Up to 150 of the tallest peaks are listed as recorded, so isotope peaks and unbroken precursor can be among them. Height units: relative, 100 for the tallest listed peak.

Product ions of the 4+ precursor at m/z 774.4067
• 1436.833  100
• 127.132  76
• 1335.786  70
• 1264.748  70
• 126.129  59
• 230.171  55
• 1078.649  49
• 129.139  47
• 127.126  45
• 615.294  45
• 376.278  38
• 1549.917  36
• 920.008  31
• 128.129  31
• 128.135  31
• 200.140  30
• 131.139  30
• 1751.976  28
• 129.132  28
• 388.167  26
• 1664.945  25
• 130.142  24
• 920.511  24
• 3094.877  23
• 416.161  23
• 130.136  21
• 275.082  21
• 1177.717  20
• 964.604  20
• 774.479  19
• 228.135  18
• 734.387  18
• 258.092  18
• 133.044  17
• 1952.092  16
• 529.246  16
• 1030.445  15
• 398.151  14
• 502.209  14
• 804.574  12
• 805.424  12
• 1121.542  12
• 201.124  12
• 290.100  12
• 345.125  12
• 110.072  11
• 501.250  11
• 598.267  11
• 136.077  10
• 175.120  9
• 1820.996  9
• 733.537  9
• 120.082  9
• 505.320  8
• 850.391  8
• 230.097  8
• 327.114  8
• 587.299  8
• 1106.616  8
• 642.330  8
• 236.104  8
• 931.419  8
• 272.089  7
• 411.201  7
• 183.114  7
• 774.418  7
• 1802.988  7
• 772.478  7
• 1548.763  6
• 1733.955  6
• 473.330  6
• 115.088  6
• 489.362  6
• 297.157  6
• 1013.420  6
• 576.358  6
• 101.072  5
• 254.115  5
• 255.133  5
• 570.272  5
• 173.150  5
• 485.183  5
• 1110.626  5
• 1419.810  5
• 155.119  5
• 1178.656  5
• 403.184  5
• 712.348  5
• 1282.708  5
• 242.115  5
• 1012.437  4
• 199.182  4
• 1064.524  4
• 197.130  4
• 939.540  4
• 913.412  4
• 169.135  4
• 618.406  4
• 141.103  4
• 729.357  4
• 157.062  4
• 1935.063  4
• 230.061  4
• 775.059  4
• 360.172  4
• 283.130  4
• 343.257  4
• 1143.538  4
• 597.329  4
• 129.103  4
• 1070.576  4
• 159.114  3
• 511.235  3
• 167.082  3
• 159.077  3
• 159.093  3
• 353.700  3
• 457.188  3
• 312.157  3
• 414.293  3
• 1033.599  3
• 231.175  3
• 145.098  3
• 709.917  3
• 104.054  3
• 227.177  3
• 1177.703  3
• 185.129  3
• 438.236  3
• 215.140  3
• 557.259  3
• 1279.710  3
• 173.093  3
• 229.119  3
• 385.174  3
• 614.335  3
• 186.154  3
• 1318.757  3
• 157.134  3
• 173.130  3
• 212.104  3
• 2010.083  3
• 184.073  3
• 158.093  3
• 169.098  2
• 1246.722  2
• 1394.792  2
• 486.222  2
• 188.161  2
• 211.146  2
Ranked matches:
* NLC(cam)NIPC(cam)SALLSSDITASVNC(cam)AK(tmt)K(tmt) (confident, 99%)
Modified residues: carbamidomethylation on C3, carbamidomethylation on C7, carbamidomethylation on C21, a TMT 6/10/11-plex tag on K23 and a TMT 6/10/11-plex tag on K24
Elemental formula: C124[13C]8H226N34[15N]2O42S3
Calculated mass: 3093.6027 Da
Bond coverage: 20 of 23
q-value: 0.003
Protein: Lysozyme C (LYZ, P00698)
Protein positions: 92-115
Organism: Gallus gallus
Peaks accounted for: 126.129 = tag reporter; 127.126 = tag reporter; 127.132 = tag reporter; 128.129 = tag reporter; 128.135 = tag reporter; 129.132 = tag reporter; 129.139 = tag reporter; 130.136 = tag reporter; 130.142 = tag reporter; 131.139 = tag reporter; 133.044 = imm. C(cam); 145.098 = TA-28 internal; 157.134 = AL-28 internal; 159.077 = SA internal; 173.093 = TA internal; 173.130 = LS-28 internal; 183.114 = LS-18 internal; 185.129 = AL internal; 197.130 = IT-18 internal; 199.182 = LL-28 internal; 200.140 = a2; 201.124 = LS internal; 211.146 = IP internal; 215.140 = IT internal; 227.177 = LL internal; 228.135 = b2; 229.119 = DI internal; 230.097 = PC(cam)-28 internal; 230.171 = intact tag; 231.175 = intact tag 13C; 258.092 = PC(cam) internal; 272.089 = SSD-18 internal; 275.082 = C(cam)N internal; 290.100 = SSD internal; 327.114 = PC(cam)S-18 internal; 345.125 = PC(cam)S internal; 360.172 = a3; 376.278 = y1; 388.167 = b3; 403.184 = LSSD internal; 416.161 = PC(cam)SA internal; 485.183 = b4-17; 501.250 = LC(cam)NI internal; 502.209 = b4; 529.246 = PC(cam)SAL internal; 587.299 = a5; 598.267 = b5-17; 615.294 = b5; 642.330 = PC(cam)SALL internal; 709.917 = y9-18(2+); 712.348 = b6; 733.537 = y2; 804.574 = y3; 920.008 = y13(2+); 920.511 = y13(2+) 13C; 964.604 = y4; 1012.437 = b9-18; 1013.420 = b9-17; 1030.445 = b9; 1078.649 = y5; 1143.538 = b10; 1177.717 = y6; 1264.748 = y7; 1318.757 = y8-17; 1335.786 = y8; 1419.810 = y9-17; 1436.833 = y9; 1549.917 = y10; 1664.945 = y11; 1733.955 = y12-18; 1751.976 = y12; 1820.996 = y13-18; 1935.063 = y14-17; 1952.092 = y14

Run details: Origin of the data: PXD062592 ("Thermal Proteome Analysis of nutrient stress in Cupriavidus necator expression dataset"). The sample was prepared from Cupriavidus necator H16. Experimental condition: strain: H16; material: cells. The protease here was trypsin. Instrument used: Q Exactive. The peak lists were processed by MaxQuant, which moves fragments of known charge to their 1+ m/z.